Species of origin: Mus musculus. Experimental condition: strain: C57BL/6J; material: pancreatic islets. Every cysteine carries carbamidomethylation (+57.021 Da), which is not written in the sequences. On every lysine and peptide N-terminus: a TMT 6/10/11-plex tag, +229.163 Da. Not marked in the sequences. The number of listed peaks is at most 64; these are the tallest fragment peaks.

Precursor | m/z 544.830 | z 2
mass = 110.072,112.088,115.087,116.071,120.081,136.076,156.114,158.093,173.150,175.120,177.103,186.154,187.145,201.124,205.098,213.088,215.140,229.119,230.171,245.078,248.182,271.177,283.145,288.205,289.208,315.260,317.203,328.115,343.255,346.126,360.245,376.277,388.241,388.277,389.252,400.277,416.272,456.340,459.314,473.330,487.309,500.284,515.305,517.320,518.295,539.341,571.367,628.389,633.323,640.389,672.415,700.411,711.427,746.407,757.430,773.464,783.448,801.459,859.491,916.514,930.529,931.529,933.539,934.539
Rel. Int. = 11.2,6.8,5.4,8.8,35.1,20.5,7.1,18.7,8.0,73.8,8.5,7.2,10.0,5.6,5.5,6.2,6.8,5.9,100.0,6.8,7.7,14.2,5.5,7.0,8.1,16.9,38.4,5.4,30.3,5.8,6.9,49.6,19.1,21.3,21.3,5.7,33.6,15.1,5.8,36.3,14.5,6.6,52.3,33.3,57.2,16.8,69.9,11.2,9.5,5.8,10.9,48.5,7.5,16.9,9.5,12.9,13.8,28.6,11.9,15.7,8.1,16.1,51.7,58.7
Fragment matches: 175.120 [y1]; 288.205 [y2]; 389.252 [y3]; 518.295 [y4]; 633.323 [y5]; 746.407 [y6]; 343.255 [b1]; 456.340 [b2]; 571.367 [b3]; 700.411 [b4]; 801.459 [b5]; 158.093 [y1-NH3]; 271.177 [y2-NH3]; 500.284 [y4-H2O]; 783.448 [b5-H2O]; 315.260 [a1]; 672.415 [a4]; 773.464 [a5]; 328.115 [N(deam)Q(deam)T-H2O internal]; 346.126 [N(deam)Q(deam)T internal]; 112.088 [R-NH3 immonium]; 230.171 [cleaved tag]
Best match: LLN(deam)Q(deam)TLR
Probability: 0.99
Modified residues: deamidation on N3 and deamidation on Q4
Monoisotopic mass: 1087.6440 Da
Explained intensity: 45%
Protein: Prenylcysteine oxidase 1 (Pcyox1, Q9CQF9)
Residues: 194-200
Organism: Mus musculus
Order taken from the database: none